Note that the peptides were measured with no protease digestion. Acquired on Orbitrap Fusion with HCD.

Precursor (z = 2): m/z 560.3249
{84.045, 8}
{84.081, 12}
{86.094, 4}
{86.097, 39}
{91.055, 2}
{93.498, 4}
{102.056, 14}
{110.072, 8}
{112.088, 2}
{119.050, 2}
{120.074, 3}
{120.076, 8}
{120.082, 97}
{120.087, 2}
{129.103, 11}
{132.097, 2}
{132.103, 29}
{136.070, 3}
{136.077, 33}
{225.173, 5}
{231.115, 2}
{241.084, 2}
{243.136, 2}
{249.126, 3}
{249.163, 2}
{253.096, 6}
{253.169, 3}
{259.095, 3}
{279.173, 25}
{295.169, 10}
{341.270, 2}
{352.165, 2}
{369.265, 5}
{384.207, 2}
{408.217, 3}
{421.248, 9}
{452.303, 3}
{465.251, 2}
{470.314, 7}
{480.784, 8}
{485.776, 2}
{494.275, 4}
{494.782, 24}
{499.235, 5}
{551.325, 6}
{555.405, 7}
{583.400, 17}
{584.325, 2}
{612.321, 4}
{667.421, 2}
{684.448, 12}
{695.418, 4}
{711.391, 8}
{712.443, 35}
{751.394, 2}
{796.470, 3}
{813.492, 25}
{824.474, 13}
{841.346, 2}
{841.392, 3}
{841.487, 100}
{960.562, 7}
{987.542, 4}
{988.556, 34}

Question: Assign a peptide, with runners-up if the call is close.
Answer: RLVTLEEFL
Estimated confidence: 99%

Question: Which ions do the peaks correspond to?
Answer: y1 132.103; y2 279.173; y3 408.217; y6 751.394; b3 369.265; b4 470.314; b5 583.400; b6 712.443; b7 841.487; b7++ 421.248; b8 988.556; b8++ 494.782; b2-NH3 253.169; b4-H2O 452.303; b6-NH3 695.418; b8-H2O++ 485.776; a3 341.270; a5 555.405; a6 684.448; a7 813.492; a8 960.562; precursor-H2O++ 551.325; internal-EE-H2O 241.084; internal-LE 243.136; internal-EE 259.095; imm(E-H2O) 84.045; imm(L/I) 86.097; imm(E) 102.056; imm(R-NH3) 112.088; imm(F) 120.082

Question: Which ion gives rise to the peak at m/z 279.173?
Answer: Ion y2 is the peak at m/z 279.173: the last 2 residues (FL), charge 1+.